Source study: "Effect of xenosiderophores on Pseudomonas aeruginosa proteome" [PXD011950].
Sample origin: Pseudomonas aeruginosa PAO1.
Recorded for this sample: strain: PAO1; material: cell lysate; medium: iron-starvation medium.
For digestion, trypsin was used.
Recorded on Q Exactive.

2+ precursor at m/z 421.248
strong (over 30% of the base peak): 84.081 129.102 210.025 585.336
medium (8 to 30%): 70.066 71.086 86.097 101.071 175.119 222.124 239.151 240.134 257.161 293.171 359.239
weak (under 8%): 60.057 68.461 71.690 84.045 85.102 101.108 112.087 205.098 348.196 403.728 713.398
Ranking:
- KQPELAR, 0.99
PTMs: none; Chemical formula: C36H64N12O11; Matched intensity: 58%; Bonds covered: 4 of 6; Protein match: Uncharacterized protein (PA2820, Q9I023); Location: 198-204; Species: Pseudomonas aeruginosa; Residues whose order the peaks leave open: P3-E4, L5-A6
Annotation: 585.336 is y5; 84.081 is K-NH3 immonium; 240.134 is b2-NH3; 175.119 is y1; 239.151 is b2-H2O; 86.097 is L/I immonium; 101.071 is Q immonium; 293.171 is y5²⁺; 70.066 is P immonium; 257.161 is b2; 359.239 is y3; 713.398 is y6; 84.045 is E-H2O immonium; 101.108 is a1; 348.196 is y6-H2O²⁺; 112.087 is R-NH3 immonium